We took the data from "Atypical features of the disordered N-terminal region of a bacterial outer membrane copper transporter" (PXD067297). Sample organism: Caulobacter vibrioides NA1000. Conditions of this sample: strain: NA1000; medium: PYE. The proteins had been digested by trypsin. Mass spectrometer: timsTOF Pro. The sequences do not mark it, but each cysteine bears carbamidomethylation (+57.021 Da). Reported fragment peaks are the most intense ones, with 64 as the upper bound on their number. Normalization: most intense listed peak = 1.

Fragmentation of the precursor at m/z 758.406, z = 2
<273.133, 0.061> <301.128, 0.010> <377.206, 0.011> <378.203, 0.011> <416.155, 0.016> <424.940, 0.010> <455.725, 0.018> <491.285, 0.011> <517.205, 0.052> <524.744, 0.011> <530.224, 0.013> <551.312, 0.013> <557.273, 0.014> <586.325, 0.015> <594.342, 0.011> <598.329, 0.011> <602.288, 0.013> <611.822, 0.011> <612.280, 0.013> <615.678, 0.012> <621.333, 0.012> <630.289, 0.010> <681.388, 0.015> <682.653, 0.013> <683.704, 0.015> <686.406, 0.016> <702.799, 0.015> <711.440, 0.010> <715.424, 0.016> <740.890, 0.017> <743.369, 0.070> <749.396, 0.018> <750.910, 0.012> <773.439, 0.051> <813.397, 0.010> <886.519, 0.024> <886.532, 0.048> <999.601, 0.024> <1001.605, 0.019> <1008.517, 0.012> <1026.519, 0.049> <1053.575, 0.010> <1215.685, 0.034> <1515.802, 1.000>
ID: HYDTILSPVITEK, probability 0.99
Elemental formula: C69H110N16O22
Share of listed intensity explained: 80%
Backbone bonds with an ion: 8 of 12
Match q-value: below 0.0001
Taxon: Caulobacter vibrioides
Fragment ions: a2 = 273.133; b2 = 301.128; y3 = 377.206; b3 = 416.155; b4 = 517.205; a5 = 602.288; b11-H2O(2+) = 611.822; b5-H2O = 612.280; b5 = 630.289; y6 = 686.406; b6 = 743.369; prec-H2O(2+) = 749.396; y7 = 773.439; y8 = 886.519; y9 = 999.601; b9-H2O = 1008.517; b9 = 1026.519; y11 = 1215.685; prec = 1515.802